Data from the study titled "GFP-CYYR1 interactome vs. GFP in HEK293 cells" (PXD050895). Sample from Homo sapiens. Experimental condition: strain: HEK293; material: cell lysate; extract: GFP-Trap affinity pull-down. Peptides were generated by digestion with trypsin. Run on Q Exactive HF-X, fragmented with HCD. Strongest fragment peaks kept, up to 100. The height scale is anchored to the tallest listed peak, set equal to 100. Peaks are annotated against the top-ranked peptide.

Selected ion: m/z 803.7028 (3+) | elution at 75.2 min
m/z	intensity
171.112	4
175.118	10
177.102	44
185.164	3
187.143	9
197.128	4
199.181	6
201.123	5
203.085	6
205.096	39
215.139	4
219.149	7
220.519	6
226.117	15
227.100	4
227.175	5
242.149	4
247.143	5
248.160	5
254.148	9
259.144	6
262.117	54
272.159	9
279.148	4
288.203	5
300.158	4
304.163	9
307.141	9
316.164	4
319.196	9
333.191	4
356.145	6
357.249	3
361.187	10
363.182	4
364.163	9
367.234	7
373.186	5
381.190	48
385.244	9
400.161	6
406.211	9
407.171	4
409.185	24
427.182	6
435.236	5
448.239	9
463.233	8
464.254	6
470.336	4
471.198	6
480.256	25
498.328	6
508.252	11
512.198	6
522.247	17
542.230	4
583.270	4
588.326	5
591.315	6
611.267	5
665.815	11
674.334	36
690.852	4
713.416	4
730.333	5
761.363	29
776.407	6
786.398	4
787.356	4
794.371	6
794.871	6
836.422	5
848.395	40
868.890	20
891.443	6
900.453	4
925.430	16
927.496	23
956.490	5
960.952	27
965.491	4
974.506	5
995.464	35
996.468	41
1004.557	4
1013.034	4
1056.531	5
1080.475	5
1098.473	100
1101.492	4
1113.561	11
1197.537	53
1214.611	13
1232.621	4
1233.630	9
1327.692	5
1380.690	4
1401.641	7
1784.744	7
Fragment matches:
m/z 175.118: y1
m/z 522.247: y4
m/z 665.815: y11++
m/z 787.356: y13++
m/z 868.890: y14++
m/z 925.430: y15++
m/z 960.952: y16++
m/z 996.468: y17++
m/z 400.161: b4-H2O
m/z 471.198: b5-H2O
m/z 542.230: b6-H2O
Matches: {"SGSWAAIYQDIRHEASDFPCR": "good"}
Mods: none
Formula: C105H153N31O33S
Mass error: -4.2 ppm
Share of listed intensity explained: 14%
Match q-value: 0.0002
Taxon: Homo sapiens
Residues the ladder does not order: S1-W4, Q9-D10, I11-D17, F18-C20
Further peaks fit a co-eluting peptide: GFGFVCFSSPEEATK, charge 2, m/z 803.36; its peaks: b2 205.096, y2 248.160, b3 262.117, y3 319.196, b4 409.185, y4 448.239, b5 508.252, y6 674.334, y7 761.363, y8 848.395, y9 995.464, y10 1098.473, y11 1197.537